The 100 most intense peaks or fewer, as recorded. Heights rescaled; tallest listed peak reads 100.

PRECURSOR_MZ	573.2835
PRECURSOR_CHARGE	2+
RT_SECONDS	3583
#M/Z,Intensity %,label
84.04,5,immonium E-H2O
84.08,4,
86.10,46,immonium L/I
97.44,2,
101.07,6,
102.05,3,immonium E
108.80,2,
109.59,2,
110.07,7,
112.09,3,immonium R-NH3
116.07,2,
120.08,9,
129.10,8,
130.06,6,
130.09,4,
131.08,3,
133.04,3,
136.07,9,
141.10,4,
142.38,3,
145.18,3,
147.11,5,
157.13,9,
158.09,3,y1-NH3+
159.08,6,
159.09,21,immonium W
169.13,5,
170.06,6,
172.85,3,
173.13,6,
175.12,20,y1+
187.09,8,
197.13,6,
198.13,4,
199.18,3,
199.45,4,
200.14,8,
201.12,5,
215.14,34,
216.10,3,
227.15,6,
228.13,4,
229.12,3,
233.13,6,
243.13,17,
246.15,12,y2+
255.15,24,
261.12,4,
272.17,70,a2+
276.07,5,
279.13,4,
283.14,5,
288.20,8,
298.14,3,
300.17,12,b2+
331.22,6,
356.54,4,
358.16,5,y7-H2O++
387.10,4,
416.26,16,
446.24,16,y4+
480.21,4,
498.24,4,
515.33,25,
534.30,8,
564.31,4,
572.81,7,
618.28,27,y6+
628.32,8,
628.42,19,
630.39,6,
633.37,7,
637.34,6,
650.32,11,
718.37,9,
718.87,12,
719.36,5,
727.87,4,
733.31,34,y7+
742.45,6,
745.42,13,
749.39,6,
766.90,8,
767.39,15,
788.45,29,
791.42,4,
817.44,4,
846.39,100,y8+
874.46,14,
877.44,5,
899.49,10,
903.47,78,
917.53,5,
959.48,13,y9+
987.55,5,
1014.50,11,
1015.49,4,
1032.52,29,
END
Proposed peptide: WILDGDAEAR
How sure: very strong, 99%
Modified residues: none
Elemental formula: C50H76N14O17
Theoretical neutral mass: 1144.5513 Da
Error: +1.0 ppm
Cleavages seen: 7 of 9
Species: Toxoplasma gondii
Measured neutral mass: 1144.552 Da
Residues whose order the peaks leave open: G5-D6, A7-E8

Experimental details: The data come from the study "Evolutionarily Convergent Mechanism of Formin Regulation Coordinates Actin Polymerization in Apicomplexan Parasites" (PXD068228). The material is from Toxoplasma gondii ME49. Recorded for this sample: strain: ME49; extract: in-gel tryptic digest. enzyme=trypsin. These spectra were measured on Orbitrap Eclipse.